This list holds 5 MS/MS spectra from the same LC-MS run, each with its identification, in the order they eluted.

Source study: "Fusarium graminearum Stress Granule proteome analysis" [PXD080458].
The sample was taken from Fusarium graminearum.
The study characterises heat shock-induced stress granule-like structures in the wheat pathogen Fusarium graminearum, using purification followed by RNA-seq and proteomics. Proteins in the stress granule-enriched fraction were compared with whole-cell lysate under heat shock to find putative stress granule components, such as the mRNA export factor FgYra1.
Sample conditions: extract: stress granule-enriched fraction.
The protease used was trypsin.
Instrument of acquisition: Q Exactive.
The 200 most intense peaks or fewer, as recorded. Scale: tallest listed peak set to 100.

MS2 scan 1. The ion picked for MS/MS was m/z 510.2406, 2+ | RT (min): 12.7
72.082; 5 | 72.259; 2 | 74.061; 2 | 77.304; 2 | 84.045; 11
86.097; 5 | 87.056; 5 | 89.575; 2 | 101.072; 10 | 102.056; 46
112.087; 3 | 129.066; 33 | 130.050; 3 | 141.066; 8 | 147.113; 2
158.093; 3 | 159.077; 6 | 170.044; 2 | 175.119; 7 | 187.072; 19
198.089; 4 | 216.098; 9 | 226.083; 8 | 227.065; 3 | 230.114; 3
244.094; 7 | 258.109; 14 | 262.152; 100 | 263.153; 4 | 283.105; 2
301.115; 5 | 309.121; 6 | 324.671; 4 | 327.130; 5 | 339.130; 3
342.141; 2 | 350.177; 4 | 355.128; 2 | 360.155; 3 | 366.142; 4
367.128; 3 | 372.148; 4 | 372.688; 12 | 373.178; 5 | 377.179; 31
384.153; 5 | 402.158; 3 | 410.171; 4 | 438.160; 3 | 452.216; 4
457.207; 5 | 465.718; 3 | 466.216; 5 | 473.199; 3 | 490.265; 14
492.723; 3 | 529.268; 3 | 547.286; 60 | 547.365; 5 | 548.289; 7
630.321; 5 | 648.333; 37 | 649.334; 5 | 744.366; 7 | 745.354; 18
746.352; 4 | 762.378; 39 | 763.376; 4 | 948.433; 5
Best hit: AGENTGIDSR (0.99)
Modifications: none; Precursor mass error: -1.3 ppm; Matched intensity: 87%; Bonds covered: 9 of 9; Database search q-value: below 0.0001; Precursor neutral mass: 1018.467 Da
Identified fragments: 175.12 is y1; 262.15 is y2; 377.18 is y3; 490.27 is y4; 547.29 is y5; 648.33 is y6; 324.67 is y6^2; 762.38 is y7; 948.43 is y9; 129.07 is b2; 258.11 is b3; 473.20 is b5; 158.09 is y1-NH3; 360.16 is y3-NH3; 630.32 is y6-H2O; 744.37 is y7-H2O; 745.35 is y7-NH3; 372.69 is y7-H2O^2; 373.18 is y7-NH3^2; 465.72 is y9-H2O^2; 355.13 is b4-NH3; 101.07 is a2; 230.11 is a3; 141.07 is internal-TG-H2O; 159.08 is internal-TG; 187.07 is internal-GE; 198.09 is internal-NT-H2O; 216.10 is internal-NT; 226.08 is internal-EN-H2O; 244.09 is internal-EN; 283.11 is internal-GEN-H2O; 301.12 is internal-GEN; 74.06 is imm. T; 84.05 is imm. E-H2O; 86.10 is imm. L/I; 87.06 is imm. N; 102.06 is imm. E; 112.09 is imm. R-NH3; 263.15 is y2 isotope; 548.29 is y5 isotope; 649.33 is y6 isotope; 746.35 is y7-NH3 isotope; 763.38 is y7 isotope

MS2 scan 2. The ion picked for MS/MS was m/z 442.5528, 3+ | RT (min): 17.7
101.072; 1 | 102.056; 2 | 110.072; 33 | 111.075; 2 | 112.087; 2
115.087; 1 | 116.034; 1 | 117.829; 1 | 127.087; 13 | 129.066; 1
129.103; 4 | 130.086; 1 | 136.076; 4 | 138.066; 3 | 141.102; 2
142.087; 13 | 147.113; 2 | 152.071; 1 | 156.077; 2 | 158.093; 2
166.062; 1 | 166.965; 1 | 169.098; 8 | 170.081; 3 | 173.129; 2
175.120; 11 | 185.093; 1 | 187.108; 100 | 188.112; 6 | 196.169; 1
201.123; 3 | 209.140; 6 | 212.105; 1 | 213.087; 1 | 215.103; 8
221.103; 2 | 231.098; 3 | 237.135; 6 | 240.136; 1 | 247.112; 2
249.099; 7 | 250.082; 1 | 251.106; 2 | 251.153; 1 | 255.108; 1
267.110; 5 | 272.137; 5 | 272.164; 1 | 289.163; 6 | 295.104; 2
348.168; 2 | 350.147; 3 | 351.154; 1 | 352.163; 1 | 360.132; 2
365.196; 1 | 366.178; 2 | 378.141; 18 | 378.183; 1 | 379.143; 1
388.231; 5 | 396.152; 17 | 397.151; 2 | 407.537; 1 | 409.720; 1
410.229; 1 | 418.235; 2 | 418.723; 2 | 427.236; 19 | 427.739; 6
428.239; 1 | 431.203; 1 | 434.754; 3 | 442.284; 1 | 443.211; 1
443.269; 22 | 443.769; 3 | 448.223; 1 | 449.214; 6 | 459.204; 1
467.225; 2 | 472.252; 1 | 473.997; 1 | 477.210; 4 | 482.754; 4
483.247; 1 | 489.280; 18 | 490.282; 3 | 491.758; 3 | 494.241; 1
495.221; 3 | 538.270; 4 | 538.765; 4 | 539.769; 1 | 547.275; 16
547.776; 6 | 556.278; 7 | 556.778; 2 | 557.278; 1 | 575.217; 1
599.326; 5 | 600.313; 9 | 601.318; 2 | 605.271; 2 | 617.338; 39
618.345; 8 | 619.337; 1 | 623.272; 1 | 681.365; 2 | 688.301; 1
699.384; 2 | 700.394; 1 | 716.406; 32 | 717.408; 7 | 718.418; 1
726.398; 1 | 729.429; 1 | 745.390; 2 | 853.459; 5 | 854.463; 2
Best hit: DVEEHVQTVNR (0.99)
Modifications: none; Precursor mass error: -0.4 ppm; Matched intensity: 74%; Bonds covered: 9 of 10; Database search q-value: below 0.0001; Precursor neutral mass: 1324.637 Da
Identified fragments: 175.12 is y1; 289.16 is y2; 388.23 is y3; 489.28 is y4; 617.34 is y5; 716.41 is y6; 853.46 is y7; 427.24 is y7^2; 491.76 is y8^2; 556.28 is y9^2; 215.10 is b2; 158.09 is y1-NH3; 272.14 is y2-NH3; 472.25 is y4-NH3; 599.33 is y5-H2O; 600.31 is y5-NH3; 699.38 is y6-NH3; 418.24 is y7-H2O^2; 418.72 is y7-NH3^2; 482.75 is y8-H2O^2; 483.25 is y8-NH3^2; 547.28 is y9-H2O^2; 187.11 is a2; 173.13 is internal-TV-CO; 201.12 is internal-TV; 209.14 is internal-HV-CO; 237.14 is internal-HV; 249.10 is internal-EH-H2O; 267.11 is internal-EH; 348.17 is internal-EHV-H2O; 365.20 is internal-HVQ; 366.18 is internal-EHV; 378.14 is internal-EEH-H2O; 396.15 is internal-EEH; 495.22 is internal-VEEH; 101.07 is imm. Q; 102.06 is imm. E; 110.07 is imm. H; 112.09 is imm. R-NH3; 111.08 is imm. H isotope; 188.11 is a2 isotope; 379.14 is internal-EEH-H2O isotope; 397.15 is internal-EEH isotope; 427.74 is y7^2 isotope; 428.24 is y7^2 2nd isotope; 490.28 is y4 isotope; 547.78 is y9-H2O^2 isotope; 556.78 is y9^2 isotope; 557.28 is y9^2 2nd isotope; 601.32 is y5-NH3 isotope; 618.35 is y5 isotope; 717.41 is y6 isotope; 854.46 is y7 isotope

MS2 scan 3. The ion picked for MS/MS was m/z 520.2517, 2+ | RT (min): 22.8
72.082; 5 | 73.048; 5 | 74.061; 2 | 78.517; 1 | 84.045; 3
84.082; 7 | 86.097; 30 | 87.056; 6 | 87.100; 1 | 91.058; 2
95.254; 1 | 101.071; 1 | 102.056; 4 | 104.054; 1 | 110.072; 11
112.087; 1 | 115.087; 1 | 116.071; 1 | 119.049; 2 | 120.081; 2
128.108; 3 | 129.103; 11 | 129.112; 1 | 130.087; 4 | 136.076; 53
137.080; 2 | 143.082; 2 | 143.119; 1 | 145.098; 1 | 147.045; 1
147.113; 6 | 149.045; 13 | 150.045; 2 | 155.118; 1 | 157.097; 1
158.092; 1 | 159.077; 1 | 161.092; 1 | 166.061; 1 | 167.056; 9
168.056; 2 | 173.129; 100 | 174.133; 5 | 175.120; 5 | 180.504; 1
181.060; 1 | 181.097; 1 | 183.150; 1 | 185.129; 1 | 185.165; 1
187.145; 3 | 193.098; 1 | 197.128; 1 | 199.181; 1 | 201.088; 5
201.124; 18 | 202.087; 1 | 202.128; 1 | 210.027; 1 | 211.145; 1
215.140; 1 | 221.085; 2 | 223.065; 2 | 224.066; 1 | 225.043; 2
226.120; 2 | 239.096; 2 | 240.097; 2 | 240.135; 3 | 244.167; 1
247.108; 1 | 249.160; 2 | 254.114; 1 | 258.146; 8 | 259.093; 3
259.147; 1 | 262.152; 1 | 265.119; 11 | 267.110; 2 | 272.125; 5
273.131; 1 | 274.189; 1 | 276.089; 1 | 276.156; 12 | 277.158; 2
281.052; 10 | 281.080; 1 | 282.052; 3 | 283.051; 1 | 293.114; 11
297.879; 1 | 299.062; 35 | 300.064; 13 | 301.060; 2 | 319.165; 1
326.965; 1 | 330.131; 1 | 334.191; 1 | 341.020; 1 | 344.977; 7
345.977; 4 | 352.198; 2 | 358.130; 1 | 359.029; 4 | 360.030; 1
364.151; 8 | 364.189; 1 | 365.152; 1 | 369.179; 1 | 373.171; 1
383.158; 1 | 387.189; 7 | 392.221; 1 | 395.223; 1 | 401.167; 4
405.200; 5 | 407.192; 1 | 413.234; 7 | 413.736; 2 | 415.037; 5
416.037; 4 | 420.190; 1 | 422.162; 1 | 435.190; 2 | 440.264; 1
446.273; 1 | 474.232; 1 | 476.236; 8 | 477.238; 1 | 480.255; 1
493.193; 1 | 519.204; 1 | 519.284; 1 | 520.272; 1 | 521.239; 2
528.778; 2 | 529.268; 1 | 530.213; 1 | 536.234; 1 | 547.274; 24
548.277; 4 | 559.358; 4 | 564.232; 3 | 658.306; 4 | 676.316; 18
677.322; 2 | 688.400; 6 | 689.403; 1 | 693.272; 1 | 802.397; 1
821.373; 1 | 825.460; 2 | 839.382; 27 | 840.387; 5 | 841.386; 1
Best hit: SLYEAAEEK (0.99)
Modifications: none; Precursor mass error: +1.8 ppm; Matched intensity: 63%; Bonds covered: 7 of 8; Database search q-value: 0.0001; Precursor neutral mass: 1038.489 Da
Identified fragments: 147.11 is y1; 276.16 is y2; 405.20 is y3; 476.24 is y4; 547.27 is y5; 676.32 is y6; 839.38 is y7; 420.19 is y7^2; 201.12 is b2; 364.19 is b3; 129.10 is y1-H2O; 130.09 is y1-NH3; 258.15 is y2-H2O; 387.19 is y3-H2O; 529.27 is y5-H2O; 658.31 is y6-H2O; 821.37 is y7-H2O; 173.13 is a2; 115.09 is internal-AA-CO; 143.08 is internal-AA; 201.09 is internal-EA; 249.16 is internal-LY-CO; 254.11 is internal-EAA-H2O; 259.09 is internal-EE; 265.12 is internal-YE-CO; 272.13 is internal-EAA; 277.16 is internal-LY; 293.11 is internal-YE; 330.13 is internal-AEE; 364.15 is internal-YEA; 401.17 is internal-EAAE; 435.19 is internal-YEAA; 477.24 is internal-LYEA; 84.05 is imm. E-H2O; 84.08 is imm. K-NH3; 86.10 is imm. L/I; 102.06 is imm. E; 136.08 is imm. Y; 87.10 is imm. L/I isotope; 137.08 is imm. Y isotope; 174.13 is a2 isotope; 202.13 is b2 isotope; 259.15 is y2-H2O isotope; 273.13 is internal-EAA isotope; 365.15 is internal-YEA isotope; 548.28 is y5 isotope; 677.32 is y6 isotope; 840.39 is y7 isotope; 841.39 is y7 2nd isotope
Looks chimeric with: TLHEIATVR (2+, m/z 520.30): 175.12 is y1; 215.14 is b2; 274.19 is y2; 352.20 is b3; 446.27 is y4; 559.36 is y5; 688.40 is y6; 825.46 is y7

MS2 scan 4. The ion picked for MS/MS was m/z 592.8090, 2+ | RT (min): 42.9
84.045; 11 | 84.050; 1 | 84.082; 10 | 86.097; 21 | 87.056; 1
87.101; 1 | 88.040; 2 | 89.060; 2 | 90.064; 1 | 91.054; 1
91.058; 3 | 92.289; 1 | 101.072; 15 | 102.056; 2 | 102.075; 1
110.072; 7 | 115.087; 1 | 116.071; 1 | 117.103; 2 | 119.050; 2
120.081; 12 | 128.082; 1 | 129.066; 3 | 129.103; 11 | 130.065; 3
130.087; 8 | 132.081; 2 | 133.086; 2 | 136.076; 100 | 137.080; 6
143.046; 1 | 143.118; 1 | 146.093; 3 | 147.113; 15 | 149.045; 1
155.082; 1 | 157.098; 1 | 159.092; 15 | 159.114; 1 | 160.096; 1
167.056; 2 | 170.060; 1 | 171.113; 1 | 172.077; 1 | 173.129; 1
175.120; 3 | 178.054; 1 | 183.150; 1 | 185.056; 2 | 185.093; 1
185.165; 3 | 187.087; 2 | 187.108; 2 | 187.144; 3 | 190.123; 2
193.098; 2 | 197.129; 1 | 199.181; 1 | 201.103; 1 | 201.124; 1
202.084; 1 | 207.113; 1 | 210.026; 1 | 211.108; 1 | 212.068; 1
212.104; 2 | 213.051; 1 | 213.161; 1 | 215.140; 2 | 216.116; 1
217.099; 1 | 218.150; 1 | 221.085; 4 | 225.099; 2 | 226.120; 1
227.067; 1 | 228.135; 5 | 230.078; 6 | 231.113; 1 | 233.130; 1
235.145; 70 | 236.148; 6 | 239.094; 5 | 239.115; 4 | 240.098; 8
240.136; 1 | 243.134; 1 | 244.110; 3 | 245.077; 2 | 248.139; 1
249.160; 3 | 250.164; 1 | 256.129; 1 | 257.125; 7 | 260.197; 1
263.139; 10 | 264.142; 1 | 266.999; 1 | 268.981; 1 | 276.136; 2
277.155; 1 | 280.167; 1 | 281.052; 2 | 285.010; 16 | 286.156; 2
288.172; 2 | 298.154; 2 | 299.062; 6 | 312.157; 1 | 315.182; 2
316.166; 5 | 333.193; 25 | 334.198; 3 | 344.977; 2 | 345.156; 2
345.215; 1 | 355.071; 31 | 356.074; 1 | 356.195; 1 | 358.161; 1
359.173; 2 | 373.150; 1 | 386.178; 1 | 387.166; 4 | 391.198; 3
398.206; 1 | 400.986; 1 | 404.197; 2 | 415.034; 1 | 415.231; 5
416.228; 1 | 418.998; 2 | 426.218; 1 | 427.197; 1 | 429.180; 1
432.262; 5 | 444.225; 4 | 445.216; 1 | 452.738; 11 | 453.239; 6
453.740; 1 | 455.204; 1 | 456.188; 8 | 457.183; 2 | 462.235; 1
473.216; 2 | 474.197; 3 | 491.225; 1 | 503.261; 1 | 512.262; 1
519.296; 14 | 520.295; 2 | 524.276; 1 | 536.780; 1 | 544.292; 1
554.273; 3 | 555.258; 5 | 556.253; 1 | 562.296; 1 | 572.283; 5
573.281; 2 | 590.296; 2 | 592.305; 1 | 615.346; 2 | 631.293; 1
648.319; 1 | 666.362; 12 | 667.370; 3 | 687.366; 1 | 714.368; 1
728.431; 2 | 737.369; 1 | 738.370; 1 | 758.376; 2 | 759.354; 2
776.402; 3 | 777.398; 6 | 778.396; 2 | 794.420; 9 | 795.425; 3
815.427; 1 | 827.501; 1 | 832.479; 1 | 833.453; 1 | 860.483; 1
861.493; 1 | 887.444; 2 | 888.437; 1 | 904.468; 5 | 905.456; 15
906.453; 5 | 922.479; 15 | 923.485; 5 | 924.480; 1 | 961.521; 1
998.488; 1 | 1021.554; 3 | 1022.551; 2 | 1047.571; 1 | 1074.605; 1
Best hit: YVQQFSVWK (0.99)
Modifications: none; Precursor mass error: +0.7 ppm; Matched intensity: 60%; Bonds covered: 8 of 8; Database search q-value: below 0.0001; Precursor neutral mass: 1183.603 Da
Identified fragments: 147.11 is y1; 333.19 is y2; 432.26 is y3; 519.30 is y4; 666.36 is y5; 794.42 is y6; 922.48 is y7; 1021.55 is y8; 263.14 is b2; 391.20 is b3; 129.10 is y1-H2O; 130.09 is y1-NH3; 315.18 is y2-H2O; 316.17 is y2-NH3; 415.23 is y3-NH3; 777.40 is y6-NH3; 904.47 is y7-H2O; 905.46 is y7-NH3; 452.74 is y7-H2O^2; 648.32 is b5-H2O; 235.15 is a2; 159.11 is internal-SV-CO; 187.11 is internal-SV; 228.14 is internal-VQ; 248.14 is internal-QF-CO; 257.13 is internal-QQ; 276.14 is internal-QF; 286.16 is internal-VW; 356.20 is internal-VQQ; 404.20 is internal-QQF; 462.24 is internal-QFSV; 491.23 is internal-QQFS; 503.26 is internal-VQQF; 84.05 is imm. Q-NH3; 84.08 is imm. K-NH3; 101.07 is imm. Q; 120.08 is imm. F; 136.08 is imm. Y; 159.09 is imm. W; 102.08 is imm. Q isotope; 137.08 is imm. Y isotope; 160.10 is imm. W isotope; 236.15 is a2 isotope; 264.14 is b2 isotope; 334.20 is y2 isotope; 453.24 is y7-H2O^2 isotope; 453.74 is y7-H2O^2 2nd isotope; 520.30 is y4 isotope; 667.37 is y5 isotope; 778.40 is y6-NH3 isotope; 795.43 is y6 isotope; 906.45 is y7-NH3 isotope; 923.49 is y7 isotope; 924.48 is y7 2nd isotope; 1022.55 is y8 isotope

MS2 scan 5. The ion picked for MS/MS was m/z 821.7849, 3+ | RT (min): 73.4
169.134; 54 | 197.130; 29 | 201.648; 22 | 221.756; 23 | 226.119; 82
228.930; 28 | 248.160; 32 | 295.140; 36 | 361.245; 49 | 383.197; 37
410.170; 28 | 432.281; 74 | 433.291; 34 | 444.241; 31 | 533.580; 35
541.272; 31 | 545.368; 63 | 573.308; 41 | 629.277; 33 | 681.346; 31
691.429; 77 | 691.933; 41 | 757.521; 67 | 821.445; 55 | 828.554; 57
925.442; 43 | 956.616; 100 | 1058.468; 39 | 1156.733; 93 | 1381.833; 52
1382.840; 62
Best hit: GTPVEGAAANVDPQSLQALVIALTK (0.90)
Modifications: none; Precursor mass error: -2.1 ppm; Matched intensity: 65%; Bonds covered: 10 of 24; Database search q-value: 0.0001; Precursor neutral mass: 2462.333 Da
Identified fragments: 248.16 is y2; 361.25 is y3; 432.28 is y4; 545.37 is y5; 757.52 is y7; 828.55 is y8; 956.62 is y9; 1156.73 is y11; 1381.83 is y13; 691.43 is y13^2; 541.27 is b6; 169.13 is internal-PV-CO; 197.13 is internal-PV; 226.12 is internal-PQ; 691.93 is y13^2 isotope; 1382.84 is y13 isotope